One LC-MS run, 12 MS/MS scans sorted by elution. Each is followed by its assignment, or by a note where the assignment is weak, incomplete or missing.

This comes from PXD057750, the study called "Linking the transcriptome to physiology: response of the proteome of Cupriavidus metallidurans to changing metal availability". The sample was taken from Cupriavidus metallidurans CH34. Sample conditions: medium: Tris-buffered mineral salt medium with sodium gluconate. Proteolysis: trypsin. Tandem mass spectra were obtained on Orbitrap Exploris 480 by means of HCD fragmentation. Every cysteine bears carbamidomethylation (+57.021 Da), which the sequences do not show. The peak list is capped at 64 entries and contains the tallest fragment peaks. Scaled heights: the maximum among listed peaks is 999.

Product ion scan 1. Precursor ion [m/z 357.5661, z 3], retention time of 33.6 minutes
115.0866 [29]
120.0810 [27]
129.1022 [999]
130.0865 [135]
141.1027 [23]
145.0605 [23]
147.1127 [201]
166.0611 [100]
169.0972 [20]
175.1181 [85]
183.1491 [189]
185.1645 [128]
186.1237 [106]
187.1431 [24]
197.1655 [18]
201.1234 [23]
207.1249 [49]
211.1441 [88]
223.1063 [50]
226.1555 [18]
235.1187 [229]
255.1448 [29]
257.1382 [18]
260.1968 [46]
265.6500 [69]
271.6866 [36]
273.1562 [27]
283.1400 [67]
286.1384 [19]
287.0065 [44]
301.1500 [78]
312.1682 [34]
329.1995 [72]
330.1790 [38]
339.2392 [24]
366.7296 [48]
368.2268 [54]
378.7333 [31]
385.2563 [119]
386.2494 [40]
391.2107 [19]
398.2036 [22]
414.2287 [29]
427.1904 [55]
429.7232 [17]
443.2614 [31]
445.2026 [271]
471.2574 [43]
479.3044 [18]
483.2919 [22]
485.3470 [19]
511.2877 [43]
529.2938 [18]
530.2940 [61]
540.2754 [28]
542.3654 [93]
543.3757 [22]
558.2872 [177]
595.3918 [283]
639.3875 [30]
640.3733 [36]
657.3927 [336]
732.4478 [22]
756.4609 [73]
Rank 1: LKPHPLPLR (very likely)
Molecular formula: C51H87N15O10; Calculated mass: 1069.6760 Da; Protein: Peptidase M16-like protein (Zn-dependent peptidase) (Rmet_0282, Q1LRQ8)
Annotation: 175.1181 = y1, 339.2392 = b3, 366.7296 = y6^2, 368.2268 = y3-17, 385.2563 = y3, 479.3044 = y8^2, 595.3918 = y5, 732.4478 = y6

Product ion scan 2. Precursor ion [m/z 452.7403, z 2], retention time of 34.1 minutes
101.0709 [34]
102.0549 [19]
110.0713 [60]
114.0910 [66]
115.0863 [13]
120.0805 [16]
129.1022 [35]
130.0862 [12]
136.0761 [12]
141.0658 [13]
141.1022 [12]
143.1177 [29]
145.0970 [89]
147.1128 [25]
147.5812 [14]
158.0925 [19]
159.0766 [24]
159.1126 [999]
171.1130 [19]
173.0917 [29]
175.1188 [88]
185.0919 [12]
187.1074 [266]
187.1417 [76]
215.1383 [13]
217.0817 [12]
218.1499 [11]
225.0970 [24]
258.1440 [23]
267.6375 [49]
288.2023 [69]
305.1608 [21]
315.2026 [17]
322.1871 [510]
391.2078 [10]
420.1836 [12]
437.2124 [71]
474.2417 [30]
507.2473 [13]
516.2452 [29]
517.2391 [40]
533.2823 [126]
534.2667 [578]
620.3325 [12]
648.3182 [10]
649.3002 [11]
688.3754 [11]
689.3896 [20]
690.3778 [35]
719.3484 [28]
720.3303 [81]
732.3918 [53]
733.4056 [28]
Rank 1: TASEIDIR (likely)
Annotation: 102.0549 = immonium E, 145.0970 = a2, 158.0925 = y1-17, 173.0917 = b2, 175.1188 = y1, 288.2023 = y2, 732.3918 = y6

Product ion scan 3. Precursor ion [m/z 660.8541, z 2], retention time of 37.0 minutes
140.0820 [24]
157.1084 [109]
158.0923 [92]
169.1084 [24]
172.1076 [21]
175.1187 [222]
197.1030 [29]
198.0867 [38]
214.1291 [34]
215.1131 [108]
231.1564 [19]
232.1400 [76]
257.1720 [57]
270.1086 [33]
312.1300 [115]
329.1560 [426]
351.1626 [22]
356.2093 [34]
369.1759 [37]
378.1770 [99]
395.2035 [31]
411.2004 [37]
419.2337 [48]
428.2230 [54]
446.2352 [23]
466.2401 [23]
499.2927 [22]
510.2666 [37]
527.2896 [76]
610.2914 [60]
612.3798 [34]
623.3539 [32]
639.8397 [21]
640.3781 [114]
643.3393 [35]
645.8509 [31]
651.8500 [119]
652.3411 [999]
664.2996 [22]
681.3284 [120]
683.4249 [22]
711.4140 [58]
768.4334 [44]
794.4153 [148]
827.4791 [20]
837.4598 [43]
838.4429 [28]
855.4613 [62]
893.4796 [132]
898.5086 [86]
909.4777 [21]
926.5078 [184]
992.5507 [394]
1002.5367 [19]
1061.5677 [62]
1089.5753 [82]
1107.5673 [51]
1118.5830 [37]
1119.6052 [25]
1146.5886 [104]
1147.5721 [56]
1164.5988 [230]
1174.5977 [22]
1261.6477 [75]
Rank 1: RGDVVLAGSAYGR (near certain)
Molecular formula: C56H93N19O18; Calculated mass: 1319.6946 Da; Protein: Translation initiation factor IF-2 (infB, Q1LLR6)
Annotation: 157.1084 = y1-18, 158.0923 = y1-17, 175.1187 = y1, 197.1030 = b2-17, 214.1291 = b2, 215.1131 = y2-17, 232.1400 = y2, 312.1300 = b3-17, 329.1560 = b3, 356.2093 = b7^2, 378.1770 = y3-17, 395.2035 = y3, 411.2004 = b4-17, 419.2337 = b9-18^2, 428.2230 = b4, 466.2401 = y4, 510.2666 = b5-17, 527.2896 = b5, 610.2914 = y6, 612.3798 = a6, 623.3539 = b6-17, 640.3781 = b6, 651.8500 = prec-18^2, 652.3411 = prec-17^2, 664.2996 = y7-17, 681.3284 = y7, 711.4140 = b7, 768.4334 = b8, 794.4153 = y8, 837.4598 = b9-18, 838.4429 = b9-17, 855.4613 = b9, 893.4796 = y9, 898.5086 = a10, 909.4777 = b10-17, 926.5078 = b10, 992.5507 = y10, 1061.5677 = a11, 1089.5753 = b11, 1107.5673 = y11, 1146.5886 = b12, 1147.5721 = y12-17, 1164.5988 = y12

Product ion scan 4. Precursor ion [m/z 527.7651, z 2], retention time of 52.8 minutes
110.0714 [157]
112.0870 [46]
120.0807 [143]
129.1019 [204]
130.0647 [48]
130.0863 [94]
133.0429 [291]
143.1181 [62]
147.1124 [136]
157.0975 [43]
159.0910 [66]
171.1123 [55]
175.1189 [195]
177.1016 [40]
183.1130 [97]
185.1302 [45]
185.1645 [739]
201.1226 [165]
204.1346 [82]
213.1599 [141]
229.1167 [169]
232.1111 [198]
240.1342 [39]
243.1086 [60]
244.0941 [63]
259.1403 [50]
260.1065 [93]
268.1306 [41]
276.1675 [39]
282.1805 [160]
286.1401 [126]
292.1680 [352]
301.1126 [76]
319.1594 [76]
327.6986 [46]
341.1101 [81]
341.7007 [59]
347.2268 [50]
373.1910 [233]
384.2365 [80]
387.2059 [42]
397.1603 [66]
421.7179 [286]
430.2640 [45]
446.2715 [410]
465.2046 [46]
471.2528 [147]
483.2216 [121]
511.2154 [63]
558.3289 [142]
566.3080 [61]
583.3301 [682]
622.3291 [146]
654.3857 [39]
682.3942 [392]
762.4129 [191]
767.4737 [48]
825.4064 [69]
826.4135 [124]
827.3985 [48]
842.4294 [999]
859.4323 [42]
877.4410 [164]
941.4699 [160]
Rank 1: IDGFGAM[Oxidation]SLK (very likely)
Molecular formula: C46H75N11O15S; Calculated mass: 1053.5165 Da; Protein: Alkylphosphonate utilization operon protein PhnA (phnA, Q1LDR6)
Annotation: 120.0807 = immonium F, 129.1019 = y1-18, 130.0863 = y1-17, 147.1124 = y1, 201.1226 = a2, 229.1167 = b2, 268.1306 = b3-18, 286.1401 = b3, 347.2268 = y3, 430.2640 = y4-64, 622.3291 = y6, 762.4129 = y8-64, 826.4135 = y8, 877.4410 = y9-64

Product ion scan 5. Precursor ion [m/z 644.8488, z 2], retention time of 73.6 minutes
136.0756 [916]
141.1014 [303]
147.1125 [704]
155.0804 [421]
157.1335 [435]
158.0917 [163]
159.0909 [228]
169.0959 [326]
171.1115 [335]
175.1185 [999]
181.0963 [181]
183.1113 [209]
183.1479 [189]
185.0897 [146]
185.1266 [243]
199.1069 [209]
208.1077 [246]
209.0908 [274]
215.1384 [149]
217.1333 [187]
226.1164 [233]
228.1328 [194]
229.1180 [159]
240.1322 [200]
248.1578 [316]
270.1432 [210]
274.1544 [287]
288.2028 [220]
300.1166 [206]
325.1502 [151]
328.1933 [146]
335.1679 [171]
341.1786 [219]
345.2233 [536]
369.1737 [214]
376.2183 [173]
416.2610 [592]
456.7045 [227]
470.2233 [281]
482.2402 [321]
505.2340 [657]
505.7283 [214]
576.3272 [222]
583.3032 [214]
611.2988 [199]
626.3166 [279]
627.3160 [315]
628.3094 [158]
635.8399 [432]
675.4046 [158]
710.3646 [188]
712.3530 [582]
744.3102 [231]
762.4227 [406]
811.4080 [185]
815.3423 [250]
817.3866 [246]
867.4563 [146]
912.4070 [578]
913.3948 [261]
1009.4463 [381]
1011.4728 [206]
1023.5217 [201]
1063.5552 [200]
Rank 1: QPGPFSVSLQTK (near certain)
Molecular formula: C58H93N15O18; Calculated mass: 1287.6823 Da; Protein: Peptidase M16-like protein (Probable peptidase signal peptide protein) (Rmet_0283, Q1LRQ7)
Annotation: 147.1125 = y1, 208.1077 = b2-18, 209.0908 = b2-17, 226.1164 = b2, 248.1578 = y2, 376.2183 = y3, 576.3272 = y5, 635.8399 = prec-18^2, 675.4046 = y6, 762.4227 = y7, 1023.5217 = b10-18, 1063.5552 = y10

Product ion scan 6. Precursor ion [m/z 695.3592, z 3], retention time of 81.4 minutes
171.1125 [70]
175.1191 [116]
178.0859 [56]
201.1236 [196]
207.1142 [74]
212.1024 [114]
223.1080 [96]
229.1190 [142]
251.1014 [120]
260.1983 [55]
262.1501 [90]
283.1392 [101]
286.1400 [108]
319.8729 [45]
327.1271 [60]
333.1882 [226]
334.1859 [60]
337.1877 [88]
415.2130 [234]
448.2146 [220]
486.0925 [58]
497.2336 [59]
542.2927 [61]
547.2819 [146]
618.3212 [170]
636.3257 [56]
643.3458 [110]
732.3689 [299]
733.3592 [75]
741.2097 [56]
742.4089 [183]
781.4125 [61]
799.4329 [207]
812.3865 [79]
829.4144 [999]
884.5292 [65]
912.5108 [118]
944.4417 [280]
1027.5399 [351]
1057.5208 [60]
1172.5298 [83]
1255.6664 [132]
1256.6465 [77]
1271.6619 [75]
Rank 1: KLGAGDTVGIDIDPNAVDASR (near certain)
Molecular formula: C87H146N26O33; Calculated mass: 2083.0546 Da; Protein: Ribosomal protein L11 methyltransferase (prmA, Q1LIT8)
Annotation: 171.1125 = int(LG), 175.1191 = y1, 201.1236 = int(TV), 212.1024 = int(PN), 229.1190 = int(ID), 262.1501 = y2, 283.1392 = int(PNA), 286.1400 = int(GID), 327.1271 = int(DPN), 333.1882 = y3, 415.2130 = y8^2, 448.2146 = y4, 497.2336 = int(PNAVD), 542.2927 = b6, 547.2819 = y5, 618.3212 = y6, 643.3458 = b7, 732.3689 = y7, 742.4089 = b8, 781.4125 = b9-18, 799.4329 = b9, 812.3865 = y8-17, 829.4144 = y8, 912.5108 = b10, 944.4417 = y9, 1027.5399 = b11, 1057.5208 = y10, 1255.6664 = b13

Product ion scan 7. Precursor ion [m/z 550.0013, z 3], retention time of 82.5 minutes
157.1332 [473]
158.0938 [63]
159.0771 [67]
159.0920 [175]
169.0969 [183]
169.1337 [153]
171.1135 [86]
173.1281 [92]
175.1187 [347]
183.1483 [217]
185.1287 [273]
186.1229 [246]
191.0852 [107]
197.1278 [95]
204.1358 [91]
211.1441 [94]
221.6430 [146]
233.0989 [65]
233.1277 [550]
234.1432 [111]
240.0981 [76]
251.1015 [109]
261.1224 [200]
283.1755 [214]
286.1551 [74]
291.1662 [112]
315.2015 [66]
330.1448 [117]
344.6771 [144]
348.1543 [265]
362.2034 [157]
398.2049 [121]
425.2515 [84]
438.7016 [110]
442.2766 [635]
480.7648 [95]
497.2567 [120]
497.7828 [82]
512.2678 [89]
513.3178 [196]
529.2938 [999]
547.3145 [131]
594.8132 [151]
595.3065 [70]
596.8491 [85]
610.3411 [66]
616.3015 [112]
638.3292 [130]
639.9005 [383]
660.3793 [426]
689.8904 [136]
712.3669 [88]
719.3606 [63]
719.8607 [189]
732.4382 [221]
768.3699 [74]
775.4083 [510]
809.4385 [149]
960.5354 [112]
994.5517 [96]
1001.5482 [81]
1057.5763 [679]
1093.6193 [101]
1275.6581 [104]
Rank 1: ALGQPARPLVAIVAGSK (very likely)
Molecular formula: C74H130N22O20; Calculated mass: 1646.9832 Da; Protein: Phosphoglycerate kinase (pgk2, Q1LR39)
Annotation: 157.1332 = a2, 185.1287 = b2, 234.1432 = y2, 291.1662 = y3, 362.2034 = y4, 639.9005 = y13^2, 732.4382 = y15^2

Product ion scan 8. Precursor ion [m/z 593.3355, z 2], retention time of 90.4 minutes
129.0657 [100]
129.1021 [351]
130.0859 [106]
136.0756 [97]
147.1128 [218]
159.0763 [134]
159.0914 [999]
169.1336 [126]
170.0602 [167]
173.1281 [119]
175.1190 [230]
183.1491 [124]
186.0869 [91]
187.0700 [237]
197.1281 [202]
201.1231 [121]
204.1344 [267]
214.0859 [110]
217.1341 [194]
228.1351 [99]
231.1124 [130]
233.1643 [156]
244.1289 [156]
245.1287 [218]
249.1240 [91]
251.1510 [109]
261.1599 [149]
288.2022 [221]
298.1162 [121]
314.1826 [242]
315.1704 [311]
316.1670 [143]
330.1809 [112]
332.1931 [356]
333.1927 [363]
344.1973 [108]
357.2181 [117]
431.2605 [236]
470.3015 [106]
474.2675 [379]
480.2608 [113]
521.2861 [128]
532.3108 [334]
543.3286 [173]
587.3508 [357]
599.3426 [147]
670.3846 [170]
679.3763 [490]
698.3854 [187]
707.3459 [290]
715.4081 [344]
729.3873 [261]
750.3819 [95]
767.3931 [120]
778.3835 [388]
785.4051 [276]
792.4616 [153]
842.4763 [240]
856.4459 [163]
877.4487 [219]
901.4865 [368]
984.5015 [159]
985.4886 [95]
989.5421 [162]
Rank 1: VPFIADGLPTR (very likely)
Molecular formula: C55H88N14O15; Calculated mass: 1184.6554 Da; Protein: Diaminopimelate epimerase (dapF, Q1LS37)
Annotation: 169.1336 = a2, 175.1190 = y1, 197.1281 = b2, 344.1973 = b3, 543.3286 = y5, 729.3873 = y7, 842.4763 = y8, 989.5421 = y9
Probably co-isolated: HLQAAGEAVWQIGEIR (3+), giving 251.1510 = b2, 288.2022 = y2, 474.2675 = y4, 521.2861 = b5, 587.3508 = y5, 707.3459 = b7, 715.4081 = y6, 778.3835 = b8, 877.4487 = b9, 901.4865 = y7

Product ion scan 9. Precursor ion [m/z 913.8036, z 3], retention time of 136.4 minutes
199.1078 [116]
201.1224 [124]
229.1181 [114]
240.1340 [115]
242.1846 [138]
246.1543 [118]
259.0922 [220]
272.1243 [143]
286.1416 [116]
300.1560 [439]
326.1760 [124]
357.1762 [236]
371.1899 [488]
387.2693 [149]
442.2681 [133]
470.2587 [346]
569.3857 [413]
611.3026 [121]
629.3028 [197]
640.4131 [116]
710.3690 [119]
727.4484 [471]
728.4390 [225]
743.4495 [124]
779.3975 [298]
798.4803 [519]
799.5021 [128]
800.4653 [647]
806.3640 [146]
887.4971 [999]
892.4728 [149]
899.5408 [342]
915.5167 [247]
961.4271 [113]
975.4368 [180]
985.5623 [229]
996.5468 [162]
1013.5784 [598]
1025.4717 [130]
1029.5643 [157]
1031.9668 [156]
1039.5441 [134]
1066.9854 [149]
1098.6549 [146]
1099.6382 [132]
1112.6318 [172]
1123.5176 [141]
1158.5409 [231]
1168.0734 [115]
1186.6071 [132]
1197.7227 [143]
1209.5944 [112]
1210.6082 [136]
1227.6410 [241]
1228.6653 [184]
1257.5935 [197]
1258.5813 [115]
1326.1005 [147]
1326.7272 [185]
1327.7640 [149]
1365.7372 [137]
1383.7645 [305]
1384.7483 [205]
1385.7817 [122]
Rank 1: ALDAVVEDCVNAVGVDVNTASAPLLAR (near certain)
Molecular formula: C116H195N33O41S; Calculated mass: 2738.3909 Da; Protein: RNA-binding transcription accessory protein (yhgF, Q1LP08)
Annotation: 246.1543 = y2, 272.1243 = int(GVD), 286.1416 = int(DAV), 300.1560 = b3, 371.1899 = b4, 442.2681 = a5, 470.2587 = b5, 569.3857 = y5, 640.4131 = y6, 727.4484 = y7, 798.4803 = y8, 899.5408 = y9, 996.5468 = y10-17, 1013.5784 = y10, 1112.6318 = y11, 1257.5935 = b12, 1326.7272 = y13, 1365.7372 = y14-18, 1383.7645 = y14

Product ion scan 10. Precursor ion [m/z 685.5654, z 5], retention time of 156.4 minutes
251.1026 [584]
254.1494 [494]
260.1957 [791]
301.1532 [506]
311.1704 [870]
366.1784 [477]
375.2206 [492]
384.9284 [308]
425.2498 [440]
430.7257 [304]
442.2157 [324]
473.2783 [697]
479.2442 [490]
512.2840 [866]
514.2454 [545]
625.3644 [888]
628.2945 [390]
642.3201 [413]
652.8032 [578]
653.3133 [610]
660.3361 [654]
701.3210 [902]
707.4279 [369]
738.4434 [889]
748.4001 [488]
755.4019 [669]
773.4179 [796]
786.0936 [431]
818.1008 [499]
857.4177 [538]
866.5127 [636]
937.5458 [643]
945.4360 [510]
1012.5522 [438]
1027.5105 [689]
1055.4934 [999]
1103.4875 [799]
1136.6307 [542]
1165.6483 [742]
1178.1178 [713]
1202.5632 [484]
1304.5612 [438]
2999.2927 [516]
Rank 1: YSVPGVGLISPPPHHDIYSIEDLAQLIHDLK (very likely)
Molecular formula: C158H243N39O46; Calculated mass: 3422.7874 Da; Protein: Glutamate synthase [NADPH] large chain (gltB, Q1LI91)
Annotation: 251.1026 = b2, 254.1494 = int(VPG), 260.1957 = y2, 311.1704 = int(PGVG), 366.1784 = int(HDI), 375.2206 = y3, 425.2498 = y7-17^2, 512.2840 = y4, 625.3644 = y5, 642.3201 = b7-18, 660.3361 = b7, 738.4434 = y6, 755.4019 = b8-18, 773.4179 = b8, 866.5127 = y7, 937.5458 = y8, 1165.6483 = y10

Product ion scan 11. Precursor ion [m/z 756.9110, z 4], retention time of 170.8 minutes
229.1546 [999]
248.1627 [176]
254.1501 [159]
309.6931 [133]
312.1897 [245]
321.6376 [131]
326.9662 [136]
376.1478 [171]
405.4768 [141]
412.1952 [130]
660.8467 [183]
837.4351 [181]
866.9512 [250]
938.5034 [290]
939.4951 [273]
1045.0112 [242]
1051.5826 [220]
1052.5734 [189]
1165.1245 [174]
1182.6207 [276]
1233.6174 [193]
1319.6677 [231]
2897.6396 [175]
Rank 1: TPILGTIIKEDLPWQHMLTYVESAIR (very likely)
Molecular formula: C139H222N34O39S; Calculated mass: 3023.6154 Da; Protein: Sulfite reductase, beta subunit (Hemoprotein with two 4Fe-4S domains) (cysI, Q1LJI7)
Annotation: 312.1897 = b3, 412.1952 = int(PWQ), 837.4351 = y7, 938.5034 = y8, 1051.5826 = y9, 1165.1245 = y19^2, 1182.6207 = y10, 1319.6677 = y11

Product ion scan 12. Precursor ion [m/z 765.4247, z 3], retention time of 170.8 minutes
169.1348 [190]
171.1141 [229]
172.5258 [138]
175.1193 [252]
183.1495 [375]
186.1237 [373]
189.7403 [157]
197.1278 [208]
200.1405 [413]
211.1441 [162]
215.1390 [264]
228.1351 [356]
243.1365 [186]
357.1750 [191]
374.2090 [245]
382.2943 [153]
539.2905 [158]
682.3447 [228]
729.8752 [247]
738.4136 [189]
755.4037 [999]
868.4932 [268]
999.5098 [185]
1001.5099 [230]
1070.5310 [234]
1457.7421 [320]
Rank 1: NLETVIAATLEASLLPTQNAPK (toss-up)
Annotation: 200.1405 = a2, 228.1351 = b2, 357.1750 = b3, 539.2905 = b5-18, 755.4037 = y7, 868.4932 = y8